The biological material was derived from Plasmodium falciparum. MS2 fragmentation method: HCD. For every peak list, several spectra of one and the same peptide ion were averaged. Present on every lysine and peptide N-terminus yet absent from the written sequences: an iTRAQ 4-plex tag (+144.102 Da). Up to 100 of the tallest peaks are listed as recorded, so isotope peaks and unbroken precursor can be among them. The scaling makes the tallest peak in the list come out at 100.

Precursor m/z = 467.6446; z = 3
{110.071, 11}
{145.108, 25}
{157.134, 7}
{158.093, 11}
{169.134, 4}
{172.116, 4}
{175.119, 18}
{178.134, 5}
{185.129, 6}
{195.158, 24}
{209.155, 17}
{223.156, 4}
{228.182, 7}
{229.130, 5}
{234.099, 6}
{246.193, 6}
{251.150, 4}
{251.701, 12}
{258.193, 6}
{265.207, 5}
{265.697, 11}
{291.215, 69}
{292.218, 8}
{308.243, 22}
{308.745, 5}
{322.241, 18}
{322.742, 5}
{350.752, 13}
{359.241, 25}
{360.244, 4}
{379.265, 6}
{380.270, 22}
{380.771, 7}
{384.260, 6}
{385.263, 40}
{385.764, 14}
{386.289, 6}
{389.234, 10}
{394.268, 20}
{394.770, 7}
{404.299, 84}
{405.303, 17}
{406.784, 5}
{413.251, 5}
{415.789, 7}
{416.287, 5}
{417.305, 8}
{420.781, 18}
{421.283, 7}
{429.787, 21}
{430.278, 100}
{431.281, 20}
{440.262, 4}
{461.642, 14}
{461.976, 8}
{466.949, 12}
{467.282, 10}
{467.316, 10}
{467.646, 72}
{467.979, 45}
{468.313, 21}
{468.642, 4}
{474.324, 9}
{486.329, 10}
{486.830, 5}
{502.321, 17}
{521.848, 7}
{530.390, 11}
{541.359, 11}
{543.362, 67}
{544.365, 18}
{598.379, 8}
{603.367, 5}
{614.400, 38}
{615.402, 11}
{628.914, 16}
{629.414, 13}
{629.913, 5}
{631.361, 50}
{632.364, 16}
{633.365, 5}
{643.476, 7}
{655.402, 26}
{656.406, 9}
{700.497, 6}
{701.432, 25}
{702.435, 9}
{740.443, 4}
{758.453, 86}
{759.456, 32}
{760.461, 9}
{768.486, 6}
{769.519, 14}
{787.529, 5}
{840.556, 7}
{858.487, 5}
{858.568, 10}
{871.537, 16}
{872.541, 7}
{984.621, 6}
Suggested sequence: KLLGSALALAR (secure, 99%)
Monoisotopic mass: 1399.9119 Da; Share of listed intensity explained: 62%; Cleavages seen: 9 of 10; Residues the ladder does not order: L9-A10
Fragment assignments: 175.119 [y1] | 359.241 [y3] | 430.278 [y4] | 543.362 [y5] | 614.400 [y6] | 701.432 [y7] | 758.453 [y8] | 871.537 [y9] | 984.621 [y10] | 417.305 [b1] | 209.155 [b1²⁺] | 530.390 [b2] | 265.697 [b2²⁺] | 643.476 [b3] | 322.241 [b3²⁺] | 700.497 [b4] | 350.752 [b4²⁺] | 787.529 [b5] | 394.268 [b5²⁺] | 858.568 [b6] | 429.787 [b6²⁺] | 486.329 [b7²⁺] | 521.848 [b8²⁺] | 158.093 [y1-NH3] | 229.130 [y2-NH3] | 413.251 [y4-NH3] | 740.443 [y8-H2O] | 769.519 [b5-H2O] | 385.263 [b5-H2O²⁺] | 840.556 [b6-H2O] | 420.781 [b6-H2O²⁺] | 461.642 [prec-H2O³⁺] | 467.646 [prec³⁺] | 157.134 [internal AL-CO] | 185.129 [internal AL] | 145.108 [whole tag] | 322.742 [b3²⁺+i] | 360.244 [y3+i] | 385.764 [b5-H2O²⁺+i] | 394.770 [b5²⁺+i] | 421.283 [b6-H2O²⁺+i] | 431.281 [y4+i] | 461.976 [prec-H2O³⁺+i] | 467.979 [prec³⁺+i] | 468.313 [prec³⁺+2i] | 468.642 [prec³⁺+3i] | 486.830 [b7²⁺+i] | 544.365 [y5+i] | 615.402 [y6+i] | 702.435 [y7+i] | 759.456 [y8+i] | 760.461 [y8+2i] | 872.541 [y9+i]